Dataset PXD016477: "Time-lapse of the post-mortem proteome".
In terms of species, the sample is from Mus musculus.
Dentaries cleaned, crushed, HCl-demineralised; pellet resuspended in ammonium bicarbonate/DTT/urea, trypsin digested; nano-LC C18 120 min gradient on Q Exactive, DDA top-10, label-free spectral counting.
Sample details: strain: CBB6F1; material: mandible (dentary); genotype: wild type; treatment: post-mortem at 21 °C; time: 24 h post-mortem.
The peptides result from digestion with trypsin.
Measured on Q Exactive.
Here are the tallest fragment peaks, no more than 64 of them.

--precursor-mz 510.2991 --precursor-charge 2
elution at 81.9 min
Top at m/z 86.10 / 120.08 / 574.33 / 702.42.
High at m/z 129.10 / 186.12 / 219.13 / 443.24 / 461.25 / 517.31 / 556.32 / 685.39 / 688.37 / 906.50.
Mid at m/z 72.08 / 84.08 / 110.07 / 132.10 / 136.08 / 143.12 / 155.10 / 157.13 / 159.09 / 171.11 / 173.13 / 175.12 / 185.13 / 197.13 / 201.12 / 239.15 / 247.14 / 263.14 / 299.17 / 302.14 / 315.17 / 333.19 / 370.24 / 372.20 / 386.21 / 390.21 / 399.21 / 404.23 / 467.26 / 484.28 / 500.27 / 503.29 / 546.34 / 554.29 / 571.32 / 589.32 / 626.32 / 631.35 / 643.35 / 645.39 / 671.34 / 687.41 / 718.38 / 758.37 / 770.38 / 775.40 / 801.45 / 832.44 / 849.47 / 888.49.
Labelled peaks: 132.10 y1, 219.13 y2, 517.31 y5, 645.39 y6, 702.42 y7, 849.47 y8, 906.50 y9, 171.11 b2, 503.29 b5, 574.33 b6, 687.41 b7, 801.45 b8, 888.49 b9, 201.12 y2-18, 315.17 y3-18, 500.27 y5-17, 685.39 y7-17, 832.44 y8-17, 556.32 b6-18, 143.12 a2, 546.34 a6, 157.13 internal AL-28, 185.13 internal AL, 186.12 internal GK, 299.17 internal ALN, 333.19 internal FGK, 370.24 internal GKAL, 390.21 internal GFGK, 404.23 internal FGKA, 84.08 immonium K-17, 86.10 immonium L/I, 120.08 immonium F
Interpretation: LGFGKALNSL
Conf.: almost certain, 99%
Mods: none
Molecular formula: C47H78N12O13
Matched intensity: 63%
Backbone bonds with an ion: 9 of 9
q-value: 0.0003
Order not fixed by the main ion series: none